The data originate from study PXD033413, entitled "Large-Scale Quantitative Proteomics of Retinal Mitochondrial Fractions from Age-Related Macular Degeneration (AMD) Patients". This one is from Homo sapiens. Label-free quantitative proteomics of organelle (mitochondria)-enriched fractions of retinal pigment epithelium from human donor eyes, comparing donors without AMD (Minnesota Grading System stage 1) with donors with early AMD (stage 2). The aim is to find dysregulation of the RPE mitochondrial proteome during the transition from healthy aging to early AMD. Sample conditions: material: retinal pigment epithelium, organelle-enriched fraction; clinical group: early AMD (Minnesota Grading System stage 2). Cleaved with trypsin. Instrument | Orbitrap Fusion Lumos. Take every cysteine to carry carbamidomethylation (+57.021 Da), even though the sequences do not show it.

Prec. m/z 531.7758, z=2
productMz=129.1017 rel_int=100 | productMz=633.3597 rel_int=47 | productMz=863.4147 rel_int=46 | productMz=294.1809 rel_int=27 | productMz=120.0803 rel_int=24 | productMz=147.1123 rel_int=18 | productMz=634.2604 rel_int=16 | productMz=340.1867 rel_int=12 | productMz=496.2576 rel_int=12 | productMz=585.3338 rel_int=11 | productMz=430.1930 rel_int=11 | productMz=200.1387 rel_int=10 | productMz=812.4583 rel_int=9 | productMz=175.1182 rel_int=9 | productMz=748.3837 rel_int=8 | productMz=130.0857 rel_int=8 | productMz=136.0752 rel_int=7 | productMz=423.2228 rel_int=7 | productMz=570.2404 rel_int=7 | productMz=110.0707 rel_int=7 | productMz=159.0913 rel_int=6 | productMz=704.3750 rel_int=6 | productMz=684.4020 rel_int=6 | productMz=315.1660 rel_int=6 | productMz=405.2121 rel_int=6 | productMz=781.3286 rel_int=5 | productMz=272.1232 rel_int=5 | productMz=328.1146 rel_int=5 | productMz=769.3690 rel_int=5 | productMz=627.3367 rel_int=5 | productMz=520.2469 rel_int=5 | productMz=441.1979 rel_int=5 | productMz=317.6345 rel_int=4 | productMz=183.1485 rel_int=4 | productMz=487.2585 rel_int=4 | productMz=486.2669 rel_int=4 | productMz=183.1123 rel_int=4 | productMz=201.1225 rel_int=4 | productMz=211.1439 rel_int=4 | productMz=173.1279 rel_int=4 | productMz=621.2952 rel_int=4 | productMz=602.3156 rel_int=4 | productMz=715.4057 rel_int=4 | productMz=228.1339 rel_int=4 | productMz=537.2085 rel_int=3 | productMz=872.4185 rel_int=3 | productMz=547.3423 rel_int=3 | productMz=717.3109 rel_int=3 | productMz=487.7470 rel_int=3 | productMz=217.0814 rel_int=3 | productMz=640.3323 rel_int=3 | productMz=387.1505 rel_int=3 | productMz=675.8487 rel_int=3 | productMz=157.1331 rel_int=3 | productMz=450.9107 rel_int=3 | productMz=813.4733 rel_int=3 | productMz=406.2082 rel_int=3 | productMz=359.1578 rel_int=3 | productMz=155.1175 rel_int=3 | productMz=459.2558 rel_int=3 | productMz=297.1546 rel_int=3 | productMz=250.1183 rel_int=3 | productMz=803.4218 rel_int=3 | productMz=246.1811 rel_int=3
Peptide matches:
1. AKDDPLEFK (very high)
Mods: none
Theoretical neutral mass: 1061.5393 Da
Mass error: -2.1 ppm
Bonds covered: 7 of 8
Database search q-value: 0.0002
From protein: Integrin alpha-V (ITGAV, P06756)
Residues: 111-119
Organism: Homo sapiens
Measured neutral mass: 1061.537 Da
Peptide ends: one end was not made by the enzyme
Order not shown by the fragments: P5-L6
What each peak is:
mz,ion
129.1017,y1-H2O
633.3597,y5
863.4147,y7
294.1809,y2
120.0803,imm(F)
147.1123,y1
340.1867,internal-PLE
496.2576,y8^2
430.1930,b4
200.1387,b2
748.3837,y6
130.0857,y1-NH3
423.2228,y3
315.1660,b3
405.2121,y3-H2O
328.1146,internal-DDP
769.3690,b7
441.1979,internal-DDPL
183.1485,internal-PL-CO
183.1123,b2-NH3
211.1439,internal-PL
487.7470,y8-NH3^2
640.3323,b6
359.1578,internal-KDD
297.1546,b3-H2O